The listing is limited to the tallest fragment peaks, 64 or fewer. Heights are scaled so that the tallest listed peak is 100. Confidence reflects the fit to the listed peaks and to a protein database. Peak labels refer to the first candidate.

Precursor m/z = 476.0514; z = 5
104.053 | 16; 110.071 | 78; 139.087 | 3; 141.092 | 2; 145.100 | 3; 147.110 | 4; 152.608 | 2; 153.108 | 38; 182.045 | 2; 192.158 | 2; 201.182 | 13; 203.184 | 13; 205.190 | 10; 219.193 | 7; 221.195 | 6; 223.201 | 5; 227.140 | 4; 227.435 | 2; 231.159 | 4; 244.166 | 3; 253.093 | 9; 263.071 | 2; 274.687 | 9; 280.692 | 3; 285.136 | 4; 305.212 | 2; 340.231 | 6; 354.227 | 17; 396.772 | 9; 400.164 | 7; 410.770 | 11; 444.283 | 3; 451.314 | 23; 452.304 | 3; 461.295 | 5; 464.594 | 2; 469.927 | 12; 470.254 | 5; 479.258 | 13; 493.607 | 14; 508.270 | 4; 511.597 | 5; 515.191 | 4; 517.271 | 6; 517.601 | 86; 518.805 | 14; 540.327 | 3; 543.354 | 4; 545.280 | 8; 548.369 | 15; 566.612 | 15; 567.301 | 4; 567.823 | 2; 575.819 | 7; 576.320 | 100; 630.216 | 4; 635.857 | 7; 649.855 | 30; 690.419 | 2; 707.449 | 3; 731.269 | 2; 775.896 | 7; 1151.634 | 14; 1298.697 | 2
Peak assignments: 104.053 -> M immonium, 110.071 -> H immonium, 231.159 -> b1++, 253.093 -> int. HD, 274.687 -> y2++, 280.692 -> b2++, 285.136 -> int. FH, 305.212 -> intact tag, 354.227 -> b3++, 400.164 -> int. DFH, 410.770 -> b4++, 451.314 -> y1, 461.295 -> b5++, 479.258 -> b9+++, 517.601 -> b10+++, 518.805 -> b6++, 543.354 -> b2-NH3, 548.369 -> y2, 566.612 -> b11+++, 576.320 -> b7++, 649.855 -> b8++, 690.419 -> b3-NH3, 707.449 -> b3, 775.896 -> b10++, 1151.634 -> b7, 1298.697 -> b8
Candidate: (+304.21)-RVFITDDFHDM(+15.99)MPK(+304.21)
Confidence: 55%
Also possible: (+304.21)-RVFITDDFHDMM(+15.99)PK(+304.21) (prob. 40%)
Same sequence; the site is what is uncertain.
From protein: Endoplasmin (HSP90B1, A0A452E1J7)
Position in protein: 415-428
Observed mass: 2375.221 Da

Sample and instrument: The biological material was derived from Capra hircus. Conditions of this sample: strain: Anhui white goat; material: ovary; itraq mix: prepubertal and pubertal ovaries. The enzyme used for digestion was trypsin. Acquisition was done on Q Exactive HF.